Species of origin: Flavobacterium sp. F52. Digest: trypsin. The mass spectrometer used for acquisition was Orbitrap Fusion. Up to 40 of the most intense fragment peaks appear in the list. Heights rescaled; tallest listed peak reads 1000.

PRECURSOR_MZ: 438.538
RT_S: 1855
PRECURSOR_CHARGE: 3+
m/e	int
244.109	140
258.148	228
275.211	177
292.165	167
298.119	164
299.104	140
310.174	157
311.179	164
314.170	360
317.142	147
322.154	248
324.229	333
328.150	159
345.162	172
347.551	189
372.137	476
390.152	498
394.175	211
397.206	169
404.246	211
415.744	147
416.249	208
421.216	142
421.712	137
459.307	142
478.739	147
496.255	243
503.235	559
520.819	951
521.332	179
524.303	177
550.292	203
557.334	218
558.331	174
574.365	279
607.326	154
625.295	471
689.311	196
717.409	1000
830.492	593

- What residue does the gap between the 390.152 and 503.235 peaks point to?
  The gap comes to 113.083. The residue that fits is leucine or isoleucine (L/I), residue mass 113.084.

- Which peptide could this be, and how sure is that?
  HHDIWEWYK
Posterior probability: 99%

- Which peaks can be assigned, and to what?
  y2-H2O	292.165
y2	310.174
b5++	345.162
b3-H2O	372.137
b3	390.152
y3	496.255
b4	503.235
y4	625.295
b5	689.311

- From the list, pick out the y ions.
  y2, y3 and y4.

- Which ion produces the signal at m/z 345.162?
  The signal at m/z 345.162 is annotated b5++: the first 5 residues (HHDIW), charge 2+.

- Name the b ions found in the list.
  b3, b4 and b5.